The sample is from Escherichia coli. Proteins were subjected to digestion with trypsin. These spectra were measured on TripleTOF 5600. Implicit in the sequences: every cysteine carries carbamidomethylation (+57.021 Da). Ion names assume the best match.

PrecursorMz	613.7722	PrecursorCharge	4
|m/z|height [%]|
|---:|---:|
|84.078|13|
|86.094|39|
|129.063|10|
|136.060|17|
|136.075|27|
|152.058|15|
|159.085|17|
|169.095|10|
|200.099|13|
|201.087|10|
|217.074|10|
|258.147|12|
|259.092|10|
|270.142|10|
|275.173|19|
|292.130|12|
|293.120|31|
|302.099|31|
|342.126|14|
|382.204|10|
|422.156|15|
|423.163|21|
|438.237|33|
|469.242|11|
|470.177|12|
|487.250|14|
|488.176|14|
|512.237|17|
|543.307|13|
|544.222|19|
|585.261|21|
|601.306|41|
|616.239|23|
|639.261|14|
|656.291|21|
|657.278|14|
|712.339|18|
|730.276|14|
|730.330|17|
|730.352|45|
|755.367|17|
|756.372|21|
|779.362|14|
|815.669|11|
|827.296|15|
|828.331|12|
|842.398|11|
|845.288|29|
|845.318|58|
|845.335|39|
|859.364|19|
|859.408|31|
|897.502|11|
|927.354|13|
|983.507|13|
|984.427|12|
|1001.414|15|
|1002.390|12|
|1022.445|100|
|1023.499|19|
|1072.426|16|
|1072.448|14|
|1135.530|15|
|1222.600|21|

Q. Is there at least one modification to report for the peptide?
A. Yes, it carries deamidation on N1.

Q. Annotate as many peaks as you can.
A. y2 (275.173), y3 (438.237), y4 (601.306), y5 (730.330), y7 (1022.445), y8 (1135.530), b3 (302.099), b4 (488.176), b5 (616.239), b6 (730.276), b7 (845.318), b9 (1001.414), b10 (1072.426), y2-NH3 (258.147), y5-H2O (712.339), b7-H2O (827.296), b8-NH3 (927.354), int. EE (259.092), int. YQ (292.130), int. YEE (422.156), L/I immonium (86.094), Y immonium (136.075)

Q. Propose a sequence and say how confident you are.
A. N[Deamidated]GEWQNDVGAASSIYEEYYQK, very likely, 95%

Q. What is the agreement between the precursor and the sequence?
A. The mass error is +3.8 ppm, as the calculated m/z is 613.7698.

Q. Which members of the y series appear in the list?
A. y2, y3, y4, y5, y7 and y8.

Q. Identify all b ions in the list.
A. b3, b4, b5, b6, b7, b9 and b10.

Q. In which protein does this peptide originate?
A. Spermidine/putrescine-binding periplasmic protein (potD, P0AFK9), residues 323 to 343.